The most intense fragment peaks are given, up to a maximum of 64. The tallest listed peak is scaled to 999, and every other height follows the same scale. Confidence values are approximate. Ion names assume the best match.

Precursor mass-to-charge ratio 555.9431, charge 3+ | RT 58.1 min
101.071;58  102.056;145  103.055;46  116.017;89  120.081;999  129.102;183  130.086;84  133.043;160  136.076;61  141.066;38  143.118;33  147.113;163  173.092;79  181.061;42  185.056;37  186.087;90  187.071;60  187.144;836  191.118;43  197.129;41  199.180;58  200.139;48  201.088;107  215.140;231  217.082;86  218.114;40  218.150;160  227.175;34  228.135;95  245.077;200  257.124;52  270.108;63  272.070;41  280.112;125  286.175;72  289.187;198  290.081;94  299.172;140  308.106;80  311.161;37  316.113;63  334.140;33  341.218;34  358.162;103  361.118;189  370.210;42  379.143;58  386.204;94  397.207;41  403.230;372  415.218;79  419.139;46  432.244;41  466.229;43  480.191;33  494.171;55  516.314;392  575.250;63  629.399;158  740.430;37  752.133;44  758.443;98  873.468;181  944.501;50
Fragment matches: 102.056 -> imm E; 120.081 -> imm F; 129.102 -> y1-H2O; 130.086 -> y1-NH3; 133.043 -> imm C(cam); 147.113 -> y1; 173.092 -> int AE-CO; 186.087 -> int NA; 187.071 -> int AD; 187.144 -> a2; 197.129 -> b2-H2O; 199.180 -> int LI-CO; 200.139 -> y2-H2O; 201.088 -> int AE; 215.140 -> b2; 217.082 -> int DE-CO; 218.150 -> y2; 227.175 -> int LI; 228.135 -> int IN; 245.077 -> int DE; 257.124 -> int NAA; 272.070 -> int EC(+57.02)-H2O; 280.112 -> int C(+57.02)F-CO; 286.175 -> b3; 289.187 -> y3; 290.081 -> int EC(+57.02); 299.172 -> int INA; 308.106 -> int C(+57.02)F; 316.113 -> int ADE; 334.140 -> int FAD; 341.218 -> int LIN; 358.162 -> int DEL; 361.118 -> int AEC(+57.02); 370.210 -> int INAA; 379.143 -> int C(+57.02)FA; 386.204 -> y4-NH3; 397.207 -> b4-H2O; 403.230 -> y4; 415.218 -> b4; 494.171 -> int C(+57.02)FAD; 516.314 -> y5; 575.250 -> b5; 629.399 -> y6; 740.430 -> y7-H2O; 758.443 -> y7; 873.468 -> y8; 944.501 -> y9
Suggested sequence: TIAEC(+57.02)FADELINAAK
Confidence: 99%
Modifications: carbamidomethylation on C5; Monoisotopic mass: 1664.8080 Da; Matched intensity: 90%; Observed mass: 1664.807 Da; Order not shown by the fragments: T1-I2

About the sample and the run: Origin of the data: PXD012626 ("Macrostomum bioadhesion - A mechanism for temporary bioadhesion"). The sample was sourced from Macrostomum lignano. Sample conditions: strain: DV1. Digestion of the proteins employed trypsin. Mass spectrometer Q Exactive, fragmentation HCD.